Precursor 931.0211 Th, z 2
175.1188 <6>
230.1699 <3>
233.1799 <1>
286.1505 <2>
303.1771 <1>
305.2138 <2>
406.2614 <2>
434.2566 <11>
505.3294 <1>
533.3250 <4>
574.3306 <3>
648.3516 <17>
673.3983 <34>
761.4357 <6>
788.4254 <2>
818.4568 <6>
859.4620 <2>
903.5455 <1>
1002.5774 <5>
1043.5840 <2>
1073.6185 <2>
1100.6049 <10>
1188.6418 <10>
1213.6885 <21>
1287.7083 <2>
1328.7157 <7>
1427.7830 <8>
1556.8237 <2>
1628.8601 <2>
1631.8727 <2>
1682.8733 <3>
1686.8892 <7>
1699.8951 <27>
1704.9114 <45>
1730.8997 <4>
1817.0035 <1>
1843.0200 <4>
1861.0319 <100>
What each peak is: 175.1188 = y1 | 303.1771 = y2 | 574.3306 = y5 | 673.3983 = y6 | 788.4254 = y7 | 859.4620 = y8 | 1043.5840 = y10 | 1100.6049 = y11 | 1213.6885 = y12 | 1328.7157 = y13 | 1427.7830 = y14 | 434.2566 = b1 | 533.3250 = b2 | 648.3516 = b3 | 761.4357 = b4 | 818.4568 = b5 | 1002.5774 = b7 | 1073.6185 = b8 | 1188.6418 = b9 | 1287.7083 = b10 | 286.1505 = y2-17 | 406.2614 = a1 | 505.3294 = a2 | 1861.0319 = precursor | 305.2138 = cleaved tag
Peptide: (tmtpro)-EVDIGLAADVGTLQR
Estimated probability: 0.99
Molecular formula: C74[13C]7H138N20[15N]2O27
Error: -0.0 ppm
Intensity explained: 72%
From protein: Delta(3,5)-Delta(2,4)-dienoyl-CoA isomerase, mitochondrial (ECH1, A0A9F5J3F1)
Taxon: Python bivittatus
Stretches of unproven order: L6-A7, G11-L13

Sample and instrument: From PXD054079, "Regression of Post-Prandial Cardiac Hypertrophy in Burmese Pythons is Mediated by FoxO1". Sampled organism(s): Python bivittatus. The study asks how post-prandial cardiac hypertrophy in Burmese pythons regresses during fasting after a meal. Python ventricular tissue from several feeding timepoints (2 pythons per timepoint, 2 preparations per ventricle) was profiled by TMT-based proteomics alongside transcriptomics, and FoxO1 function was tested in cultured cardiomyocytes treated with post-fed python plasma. Sample details: material: heart ventricle tissue; mixed: pooled feeding timepoints (TMT multiplex). Digestion of the proteins employed trypsin. Spectra were acquired on Q Exactive HF-X. Fragments with a clear isotope pattern were recalculated as singly charged ions.